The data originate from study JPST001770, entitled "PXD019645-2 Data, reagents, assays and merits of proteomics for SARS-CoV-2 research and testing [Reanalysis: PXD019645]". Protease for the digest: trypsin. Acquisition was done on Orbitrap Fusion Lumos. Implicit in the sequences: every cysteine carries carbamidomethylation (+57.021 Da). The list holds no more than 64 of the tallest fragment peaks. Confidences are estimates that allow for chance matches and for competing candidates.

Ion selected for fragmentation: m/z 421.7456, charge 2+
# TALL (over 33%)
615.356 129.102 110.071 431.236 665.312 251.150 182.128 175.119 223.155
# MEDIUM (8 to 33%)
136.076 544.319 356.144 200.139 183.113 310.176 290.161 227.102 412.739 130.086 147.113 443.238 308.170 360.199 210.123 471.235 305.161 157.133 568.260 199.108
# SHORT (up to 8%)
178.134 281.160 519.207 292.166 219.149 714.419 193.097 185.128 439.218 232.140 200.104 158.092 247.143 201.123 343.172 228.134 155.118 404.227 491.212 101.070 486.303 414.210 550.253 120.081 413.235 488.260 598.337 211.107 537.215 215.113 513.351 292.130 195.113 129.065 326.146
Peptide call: QVALAQGR
Confidence: 0.99
Not ruled out: -
Molecular formula: C35H63N13O11
Precursor mass error: -0.4 ppm
Explained intensity: 34%
Bonds covered: 7 of 7
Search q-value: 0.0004
Precursor neutral mass: 841.477 Da
Labelled peaks: 101.070: a1 | 158.092: y1-NH3 | 175.119: y1 | 200.139: a2 | 210.123: b2-H2O | 211.107: b2-NH3 | 215.113: y2-NH3 | 228.134: b2 | 232.140: y2 | 281.160: b3-H2O | 343.172: y3-NH3 | 360.199: y3 | 412.739: precursor-H2O++ | 413.235: precursor-NH3++ | 414.210: y4-NH3 | 431.236: y4 | 544.319: y5 | 615.356: y6 | 714.419: y7